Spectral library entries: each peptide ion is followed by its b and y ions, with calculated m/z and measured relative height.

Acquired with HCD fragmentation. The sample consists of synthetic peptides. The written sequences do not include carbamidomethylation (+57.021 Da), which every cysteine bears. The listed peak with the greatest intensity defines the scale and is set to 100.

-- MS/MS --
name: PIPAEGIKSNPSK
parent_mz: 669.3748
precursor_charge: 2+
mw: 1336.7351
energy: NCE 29
# Mass	Int.	annotation
564.306	100	y11^2+
1127.605	27	y11
211.144	8	b2
830.473	5	y8
660.367	4	y6
959.516	4	y9
1030.553	4	y10
147.113	3	y1
331.198	3	y3
515.780	3	y10^2+
620.848	3	y12^2+
480.261	2	y9^2+
532.273	2	y5

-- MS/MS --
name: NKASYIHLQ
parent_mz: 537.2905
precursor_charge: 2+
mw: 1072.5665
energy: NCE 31
# Mass	Int.	annotation
831.436	100	y7
760.399	51	y6
397.219	42	y3
407.714	39	b7^2+
243.145	29	b2
260.160	27	y2
314.182	27	b3
480.269	27	y8^2+
147.076	25	y1
814.421	17	b7
677.362	12	b6
673.367	11	y5
464.256	10	b8^2+
510.303	8	y4
927.505	5	b8
564.278	3	b5

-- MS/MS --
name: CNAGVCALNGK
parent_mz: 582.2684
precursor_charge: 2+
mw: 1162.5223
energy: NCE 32
# Mass	Int.	annotation
275.081	100	b2
662.329	95	y6
818.419	82	y8
889.456	70	y9
318.177	60	y3
346.118	53	b3
204.134	32	y2
431.261	30	y4
761.397	29	y7
502.298	28	y5
147.113	27	y1
403.139	17	b4
1003.499	11	y10
502.208	6	b5
331.668	4	y6^2+
381.202	3	y7^2+
445.232	3	y9^2+
733.276	2	b7

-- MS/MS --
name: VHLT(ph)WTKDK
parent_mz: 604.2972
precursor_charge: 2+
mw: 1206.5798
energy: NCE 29
# Mass	Int.	annotation
237.135	100	b2
554.763	52	y8^2+
350.219	29	b3
971.460	24	y7
262.140	23	y2
677.362	19	y5
147.113	14	y1
390.235	11	y3
531.233	11	b4
858.376	10	y6

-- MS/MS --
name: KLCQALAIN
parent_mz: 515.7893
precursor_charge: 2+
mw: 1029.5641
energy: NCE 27
# Mass	Int.	annotation
785.434	100	b7
133.061	85	y1
898.518	62	b8
714.397	29	b6
246.145	28	y2
393.221	15	b7^2+
357.702	12	b6^2+
601.313	10	b5
317.182	5	y3
301.160	3	b5^2+
402.217	2	b3
449.763	2	b8^2+
530.276	2	b4
242.186	1	b2
430.266	1	y4

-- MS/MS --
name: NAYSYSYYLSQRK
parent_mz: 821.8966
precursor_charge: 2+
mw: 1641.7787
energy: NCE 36
# Mass	Int.	annotation
1044.547	100	y8
1294.643	87	y10
186.087	81	b2
349.151	72	b3
794.452	60	y6
1207.611	53	y9
957.515	52	y7
518.305	44	y4
631.389	42	y5
1457.706	21	y11
436.183	12	b4
303.214	10	y2
431.272	10	y3
522.777	6	y8^2+
647.825	6	y10^2+
604.309	5	y9^2+
729.357	4	y11^2+
479.261	3	y7^2+
397.730	2	y6^2+
147.113	1	y1
599.246	1	b5

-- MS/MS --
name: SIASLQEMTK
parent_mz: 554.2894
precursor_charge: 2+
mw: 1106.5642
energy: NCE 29
# Mass	Int.	annotation
907.455	100	y8
201.123	40	b2
836.418	32	y7
749.386	12	y6
636.302	11	y5
272.160	8	b3
147.113	7	y1
508.244	6	y4
375.197	3	y6^2+
379.201	3	y3
248.160	2	y2

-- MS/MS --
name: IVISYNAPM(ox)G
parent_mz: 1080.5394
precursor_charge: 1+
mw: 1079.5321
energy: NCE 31
# Mass	Int.	annotation
320.127	100	y3
391.165	15	y4
213.160	14	b2
761.419	10	b7
223.075	8	y2
326.244	4	b3
413.276	4	b4
690.382	2	b6
505.208	1	y5

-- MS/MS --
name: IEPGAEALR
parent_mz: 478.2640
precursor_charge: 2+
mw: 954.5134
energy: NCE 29
# Mass	Int.	annotation
357.201	100	y7^2+
713.394	50	y7
616.341	19	y6
243.134	13	b2
559.320	5	y5
359.240	4	y3
488.283	4	y4
175.119	2	y1